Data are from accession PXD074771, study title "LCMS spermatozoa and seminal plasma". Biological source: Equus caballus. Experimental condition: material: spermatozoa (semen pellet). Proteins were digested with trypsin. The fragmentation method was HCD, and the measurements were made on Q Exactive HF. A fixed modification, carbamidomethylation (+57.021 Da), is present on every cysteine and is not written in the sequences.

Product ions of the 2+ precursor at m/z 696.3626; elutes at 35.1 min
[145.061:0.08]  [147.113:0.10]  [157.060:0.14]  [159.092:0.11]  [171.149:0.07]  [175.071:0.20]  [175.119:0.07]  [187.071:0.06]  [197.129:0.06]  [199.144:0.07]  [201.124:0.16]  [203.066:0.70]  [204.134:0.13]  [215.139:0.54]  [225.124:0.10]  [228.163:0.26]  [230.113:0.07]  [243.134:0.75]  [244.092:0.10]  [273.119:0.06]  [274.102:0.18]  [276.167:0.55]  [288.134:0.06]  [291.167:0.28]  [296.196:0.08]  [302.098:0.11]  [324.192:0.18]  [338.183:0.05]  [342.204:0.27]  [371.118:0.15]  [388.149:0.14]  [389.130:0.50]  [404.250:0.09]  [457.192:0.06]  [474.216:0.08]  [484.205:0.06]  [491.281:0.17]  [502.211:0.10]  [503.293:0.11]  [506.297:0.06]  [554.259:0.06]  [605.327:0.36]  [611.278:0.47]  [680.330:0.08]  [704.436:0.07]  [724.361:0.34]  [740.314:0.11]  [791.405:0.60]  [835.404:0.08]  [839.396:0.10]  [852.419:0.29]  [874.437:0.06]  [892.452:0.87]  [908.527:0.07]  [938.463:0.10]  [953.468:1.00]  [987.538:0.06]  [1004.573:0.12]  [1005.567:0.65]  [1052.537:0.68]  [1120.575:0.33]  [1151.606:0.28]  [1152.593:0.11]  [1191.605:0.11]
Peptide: no peptide assigned
Neutral mass: 1390.711 Da